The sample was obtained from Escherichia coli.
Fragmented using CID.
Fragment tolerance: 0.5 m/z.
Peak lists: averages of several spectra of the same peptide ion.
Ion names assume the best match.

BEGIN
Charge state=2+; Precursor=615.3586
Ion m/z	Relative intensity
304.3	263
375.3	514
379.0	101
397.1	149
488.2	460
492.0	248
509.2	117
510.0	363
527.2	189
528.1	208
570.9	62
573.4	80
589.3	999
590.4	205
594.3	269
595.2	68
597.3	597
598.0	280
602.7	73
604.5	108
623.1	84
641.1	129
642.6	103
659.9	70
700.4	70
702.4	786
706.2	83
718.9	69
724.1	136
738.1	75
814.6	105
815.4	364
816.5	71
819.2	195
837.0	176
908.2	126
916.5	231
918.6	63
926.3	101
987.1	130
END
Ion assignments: 304.3 is y2; 375.3 is y3; 488.2 is y4; 589.3 is y5; 702.4 is y6; 815.4 is y7; 916.5 is y8; 528.1 is b5; 926.3 is b9; 397.1 is b4-H2O; 590.4 is y5 M+1; 816.5 is y7 M+1
Putative peptide: ELATLLTLAER [very high, 99%]
PTMs: none
Formula: C54H96N14O18
Matched intensity: 51%
Taxon: Escherichia coli
Residues the ladder does not order: E1-A3, E10-R11